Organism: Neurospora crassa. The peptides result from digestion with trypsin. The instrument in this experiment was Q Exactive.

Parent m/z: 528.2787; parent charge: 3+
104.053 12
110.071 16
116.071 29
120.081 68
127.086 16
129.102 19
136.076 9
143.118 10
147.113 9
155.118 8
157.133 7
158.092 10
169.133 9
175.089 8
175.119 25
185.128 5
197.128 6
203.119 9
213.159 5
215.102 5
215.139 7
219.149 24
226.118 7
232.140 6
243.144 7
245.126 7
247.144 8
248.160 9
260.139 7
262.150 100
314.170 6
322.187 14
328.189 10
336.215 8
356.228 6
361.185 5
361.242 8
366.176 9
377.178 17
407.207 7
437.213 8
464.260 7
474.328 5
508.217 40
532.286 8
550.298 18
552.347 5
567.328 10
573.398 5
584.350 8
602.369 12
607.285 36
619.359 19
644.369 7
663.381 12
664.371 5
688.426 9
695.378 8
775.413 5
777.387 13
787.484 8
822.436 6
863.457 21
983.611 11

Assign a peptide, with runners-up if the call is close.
{"LAHLDLE[+14.0157]GLVMDSR": 0.90}

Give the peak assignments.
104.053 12 M immonium
110.071 16 H immonium
116.071 29 ?
120.081 68 ?
127.086 16 ?
129.102 19 ?
136.076 9 ?
143.118 10 ?
147.113 9 ?
155.118 8 ?
157.133 7 a(2)
158.092 10 y(1)-NH3
169.133 9 ?
175.089 8 ?
175.119 25 y(1)
185.128 5 b(2)
197.128 6 ?
203.119 9 ?
213.159 5 int LV
215.102 5 ?
215.139 7 ?
219.149 24 ?
226.118 7 ?
232.140 6 ?
243.144 7 ?
245.126 7 y(2)-NH3
247.144 8 ?
248.160 9 ?
260.139 7 ?
262.150 100 y(2)
314.170 6 int LE[+14.0157]G
322.187 14 b(3)
328.189 10 ?
336.215 8 ?
356.228 6 ?
361.185 5 ?
361.242 8 ?
366.176 9 int HLD
377.178 17 y(3)
407.207 7 ?
437.213 8 int AHLD
464.260 7 ?
474.328 5 ?
508.217 40 y(4)
532.286 8 b(5)-H2O
550.298 18 b(5)
552.347 5 ?
567.328 10 ?
573.398 5 ?
584.350 8 ?
602.369 12 ?
607.285 36 y(5)
619.359 19 ?
644.369 7 ?
663.381 12 b(6)
664.371 5 ?
688.426 9 ?
695.378 8 ?
775.413 5 ?
777.387 13 y(7)
787.484 8 ?
822.436 6 ?
863.457 21 b(8)
983.611 11 ?

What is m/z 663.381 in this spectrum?
The annotation at m/z 663.381 is b(6), which stands for the first 6 residues (LAHLDL), charge 1+.